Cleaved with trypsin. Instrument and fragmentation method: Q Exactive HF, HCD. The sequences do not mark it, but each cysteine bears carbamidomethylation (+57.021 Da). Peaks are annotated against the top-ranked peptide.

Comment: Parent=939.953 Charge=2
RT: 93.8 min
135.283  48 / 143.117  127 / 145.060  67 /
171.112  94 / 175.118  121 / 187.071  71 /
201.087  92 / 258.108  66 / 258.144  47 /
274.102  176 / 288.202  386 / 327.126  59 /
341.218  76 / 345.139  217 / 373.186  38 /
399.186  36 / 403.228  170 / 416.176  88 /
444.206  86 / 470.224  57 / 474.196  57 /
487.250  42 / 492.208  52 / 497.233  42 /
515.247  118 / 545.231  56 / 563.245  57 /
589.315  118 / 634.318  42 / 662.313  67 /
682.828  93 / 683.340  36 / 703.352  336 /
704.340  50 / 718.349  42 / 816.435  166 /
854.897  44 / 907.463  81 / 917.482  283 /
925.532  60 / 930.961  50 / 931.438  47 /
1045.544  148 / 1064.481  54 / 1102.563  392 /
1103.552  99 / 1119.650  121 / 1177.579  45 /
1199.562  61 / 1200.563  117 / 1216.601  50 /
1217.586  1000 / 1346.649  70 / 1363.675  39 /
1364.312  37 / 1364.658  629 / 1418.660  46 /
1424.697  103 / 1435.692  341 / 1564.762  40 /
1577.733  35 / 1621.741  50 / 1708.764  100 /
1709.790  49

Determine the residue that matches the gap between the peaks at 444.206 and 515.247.
Observed difference: 71.041. Matching residue: alanine (A). Residue mass: 71.037.

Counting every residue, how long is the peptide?
The peptide has 17 residues.

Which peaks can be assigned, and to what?
175.118 y1
288.202 y2
403.228 y3
703.352 y5
816.435 y6
917.482 y7
1045.544 y8
1102.563 y9
1217.586 y10
1364.658 y11
682.828 y11++
1435.692 y12
718.349 y12++
1621.741 y14
854.897 y15++
171.112 b2
258.144 b3
444.206 b5
515.247 b6
662.313 b7
1200.563 y10-NH3
1346.649 y11-H2O
1418.660 y12-NH3
497.233 b6-H2O
143.117 a2
487.250 a6
634.318 a7
931.438 parent-NH3++
145.060 internal-SG
187.071 internal-GE
201.087 internal-EA
258.108 internal-GEA
274.102 internal-SGE
345.139 internal-SGEA

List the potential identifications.
AVSGEAFN[+0.9840]GQTLNWDIR
How sure: 99%
Competing matches: nothing close

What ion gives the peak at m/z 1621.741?
m/z 1621.741: y14, the last 14 residues (GEAFNGQTLNWDIR), charge 1+.